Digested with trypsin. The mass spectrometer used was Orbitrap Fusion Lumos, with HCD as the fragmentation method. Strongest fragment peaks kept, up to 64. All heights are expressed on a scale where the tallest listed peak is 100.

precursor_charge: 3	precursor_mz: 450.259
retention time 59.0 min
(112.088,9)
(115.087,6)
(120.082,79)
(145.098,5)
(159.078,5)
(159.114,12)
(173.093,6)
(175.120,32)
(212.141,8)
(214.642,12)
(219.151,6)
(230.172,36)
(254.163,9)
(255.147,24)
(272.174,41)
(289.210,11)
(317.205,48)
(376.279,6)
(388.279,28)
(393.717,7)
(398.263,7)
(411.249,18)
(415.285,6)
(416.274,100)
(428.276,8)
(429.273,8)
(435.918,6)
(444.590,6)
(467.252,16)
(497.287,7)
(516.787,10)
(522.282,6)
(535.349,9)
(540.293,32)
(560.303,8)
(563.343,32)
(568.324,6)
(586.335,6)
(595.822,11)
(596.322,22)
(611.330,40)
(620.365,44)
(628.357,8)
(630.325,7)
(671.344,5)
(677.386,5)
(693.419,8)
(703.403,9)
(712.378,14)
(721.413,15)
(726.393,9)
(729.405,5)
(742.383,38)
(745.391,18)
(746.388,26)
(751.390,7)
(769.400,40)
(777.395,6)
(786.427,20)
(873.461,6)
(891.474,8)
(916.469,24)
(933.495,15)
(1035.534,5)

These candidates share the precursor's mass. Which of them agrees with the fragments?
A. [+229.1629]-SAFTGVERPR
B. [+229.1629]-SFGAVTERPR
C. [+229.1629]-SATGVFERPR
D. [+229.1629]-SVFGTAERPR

D, i.e. [+229.1629]-SVFGTAERPR.

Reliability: confident
What each peak is: 416.274 b2+; 120.082 Imm-F; 317.205 b1+; 620.365 b4+; 272.174 y2+; 769.400 y7-NH3+; 611.330 y5-NH3+; 230.172 tag ion; 175.120 y1+; 540.293 y4-NH3+; 563.343 b3+; 388.279 a2+; 916.469 y8-NH3+; 255.147 y2-NH3+; 786.427 y7+; 411.249 y3-NH3+; 467.252 y8++; 933.495 y8+; 721.413 b5+; 712.378 y6-NH3+; 214.642 y3++; 289.210 a1+; 516.787 y9++; 535.349 a3+; 703.403 b5-H2O+; 254.163 y2-H2O+; 112.088 Imm-R-NH3; 628.357 y5+; 428.276 y3+; 693.419 a5+; 398.263 b2-H2O+; 393.717 y7++; 173.093 internal-TA; 159.078 internal-GT; 729.405 y6+; 145.098 internal-TA-CO